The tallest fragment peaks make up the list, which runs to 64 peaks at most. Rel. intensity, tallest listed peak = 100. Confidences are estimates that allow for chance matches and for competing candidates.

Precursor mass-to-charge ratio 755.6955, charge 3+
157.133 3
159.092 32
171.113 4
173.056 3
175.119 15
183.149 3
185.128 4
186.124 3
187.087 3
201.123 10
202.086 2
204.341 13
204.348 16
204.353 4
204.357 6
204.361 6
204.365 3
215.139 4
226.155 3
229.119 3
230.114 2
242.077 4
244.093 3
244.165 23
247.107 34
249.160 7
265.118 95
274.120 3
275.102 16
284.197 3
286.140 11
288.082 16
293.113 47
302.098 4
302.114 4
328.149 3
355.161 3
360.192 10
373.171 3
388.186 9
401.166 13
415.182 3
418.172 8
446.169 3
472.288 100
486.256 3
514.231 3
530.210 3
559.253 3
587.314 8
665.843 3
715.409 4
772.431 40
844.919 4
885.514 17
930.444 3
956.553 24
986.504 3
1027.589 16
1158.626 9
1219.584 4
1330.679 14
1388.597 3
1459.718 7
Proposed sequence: EYIGDDLEGDMAAIGKDPVTR (firm)
PTMs: none
Formula: C96H153N25O36S
Calculated monoisotopic mass: 2264.0631 Da
Precursor error: +0.7 ppm
Intensity explained: 69%
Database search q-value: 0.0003
Precursor neutral mass: 2264.065 Da
Order not shown by the fragments: E1-Y2, G4-L7, G9-D10, P18-T20
Peak assignments:
| m/z | ion |
|---|---|
| 157.133 | internal AI-CO |
| 171.113 | internal IG |
| 173.056 | internal GD |
| 175.119 | y1 |
| 185.128 | internal AI |
| 186.124 | internal GK |
| 201.123 | internal VT |
| 229.119 | internal DL |
| 265.118 | a2 |
| 274.120 | internal MAA |
| 275.102 | b2-H2O |
| 286.140 | internal IGD |
| 288.082 | internal GDD |
| 293.113 | b2 |
| 302.098 | internal EGD |
| 388.186 | b3-H2O |
| 401.166 | internal IGDD |
| 415.182 | internal DLEG |
| 472.288 | y4 |
| 587.314 | y5 |
| 665.843 | y13(2+) |
| 715.409 | y6 |
| 772.431 | y7 |
| 885.514 | y8 |
| 930.444 | y18(2+) |
| 956.553 | y9 |
| 1027.589 | y10 |
| 1158.626 | y11 |
| 1330.679 | y13 |
| 1459.718 | y14 |

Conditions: Enzyme used for proteolysis: trypsin. Acquisition instrument: Q Exactive.